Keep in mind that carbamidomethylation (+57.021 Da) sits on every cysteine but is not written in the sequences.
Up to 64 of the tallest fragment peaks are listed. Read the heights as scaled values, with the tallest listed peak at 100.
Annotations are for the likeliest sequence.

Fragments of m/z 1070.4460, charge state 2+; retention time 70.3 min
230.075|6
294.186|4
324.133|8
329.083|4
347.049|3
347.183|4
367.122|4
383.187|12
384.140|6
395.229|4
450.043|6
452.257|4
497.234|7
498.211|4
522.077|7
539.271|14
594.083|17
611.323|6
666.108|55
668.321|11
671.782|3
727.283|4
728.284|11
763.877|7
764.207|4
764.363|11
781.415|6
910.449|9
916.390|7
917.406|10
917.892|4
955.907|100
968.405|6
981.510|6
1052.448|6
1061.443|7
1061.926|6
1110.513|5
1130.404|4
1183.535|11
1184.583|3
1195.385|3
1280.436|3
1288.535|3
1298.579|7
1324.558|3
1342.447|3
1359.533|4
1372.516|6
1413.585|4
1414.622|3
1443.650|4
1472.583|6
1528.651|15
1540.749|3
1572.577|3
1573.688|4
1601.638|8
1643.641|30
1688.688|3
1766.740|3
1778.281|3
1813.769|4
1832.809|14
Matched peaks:
230.075 → b2
294.186 → y2
367.122 → b4-NH3
383.187 → internal PGLD
384.140 → b4
395.229 → y3
452.257 → y4
497.234 → b5
539.271 → y5
668.321 → y6
727.283 → b7
764.363 → y7-NH3
781.415 → y7
910.449 → y8
955.907 → y18(2+)
981.510 → y9
1061.443 → precursor-H2O(2+)
1061.926 → precursor-NH3(2+)
1183.535 → y11
1298.579 → y12
1342.447 → b13-NH3
1359.533 → b13
1413.585 → y13
1472.583 → b14
1528.651 → y14
1601.638 → b15
1643.641 → y15
1688.688 → b16
1813.769 → y17
Hits: {"DNPGLDDDDDSAELESGTFK": 0.99}
Mods: none
Molecular formula: C87H130N22O41
Theoretical neutral mass: 2138.8764 Da
Share of listed intensity explained: 57%
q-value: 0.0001
Measured neutral mass: 2138.877 Da
Stretches of unproven order: D1-N2, D10-S11, F19-K20

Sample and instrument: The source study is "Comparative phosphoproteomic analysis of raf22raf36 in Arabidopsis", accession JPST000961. Organism(s): Arabidopsis thaliana. The protease used was trypsin. These spectra were measured on TripleTOF 5600.